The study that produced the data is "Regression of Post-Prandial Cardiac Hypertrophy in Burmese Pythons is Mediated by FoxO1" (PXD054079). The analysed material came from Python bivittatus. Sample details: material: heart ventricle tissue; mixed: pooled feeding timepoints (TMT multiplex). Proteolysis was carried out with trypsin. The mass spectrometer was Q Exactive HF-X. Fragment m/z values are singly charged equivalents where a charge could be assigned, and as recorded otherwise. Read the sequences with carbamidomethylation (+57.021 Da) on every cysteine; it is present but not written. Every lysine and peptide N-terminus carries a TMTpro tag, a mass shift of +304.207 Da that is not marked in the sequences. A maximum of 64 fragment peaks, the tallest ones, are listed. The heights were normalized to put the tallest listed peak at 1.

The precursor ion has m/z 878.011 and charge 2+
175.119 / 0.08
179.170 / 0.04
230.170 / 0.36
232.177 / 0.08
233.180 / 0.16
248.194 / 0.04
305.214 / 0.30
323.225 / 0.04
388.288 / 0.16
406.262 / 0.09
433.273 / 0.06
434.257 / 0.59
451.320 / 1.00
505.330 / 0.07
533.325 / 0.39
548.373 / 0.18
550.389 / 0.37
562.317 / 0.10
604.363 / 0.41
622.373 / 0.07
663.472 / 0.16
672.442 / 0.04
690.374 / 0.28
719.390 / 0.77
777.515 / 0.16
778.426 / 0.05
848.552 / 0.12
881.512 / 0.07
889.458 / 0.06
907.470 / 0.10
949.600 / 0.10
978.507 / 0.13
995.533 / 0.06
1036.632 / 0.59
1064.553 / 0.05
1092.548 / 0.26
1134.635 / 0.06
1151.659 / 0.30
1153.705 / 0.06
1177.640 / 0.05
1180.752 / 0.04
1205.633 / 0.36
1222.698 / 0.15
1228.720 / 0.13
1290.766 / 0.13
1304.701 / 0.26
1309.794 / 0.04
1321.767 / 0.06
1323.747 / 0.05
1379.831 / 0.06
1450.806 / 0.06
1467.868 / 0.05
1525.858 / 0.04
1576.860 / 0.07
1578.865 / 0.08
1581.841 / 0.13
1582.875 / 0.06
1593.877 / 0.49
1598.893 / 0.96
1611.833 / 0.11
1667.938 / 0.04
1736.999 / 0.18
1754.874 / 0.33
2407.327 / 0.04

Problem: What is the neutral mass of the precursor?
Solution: Evaluating 2 × (m/z − 1.00728) gives 1754.007 Da.

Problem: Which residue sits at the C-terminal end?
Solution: Residue: lysine (K).

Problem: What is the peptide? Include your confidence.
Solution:
1. EVAN[Deamidated]STANLVK (almost certain, 99%)

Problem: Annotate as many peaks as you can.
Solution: 305.214 [intact tag]; 406.262 [a1]; 434.257 [b1]; 451.320 [y1]; 505.330 [a2]; 533.325 [b2]; 550.389 [y2]; 604.363 [b3]; 663.472 [y3]; 719.390 [b4]; 777.515 [y4]; 848.552 [y5]; 889.458 [b6-H2O]; 907.470 [b6]; 949.600 [y6]; 978.507 [b7]; 1036.632 [y7]; 1064.553 [a8]; 1092.548 [b8]; 1134.635 [y8-NH3]; 1151.659 [y8]; 1177.640 [a9]; 1205.633 [b9]; 1222.698 [y9]; 1304.701 [b10]; 1321.767 [y10]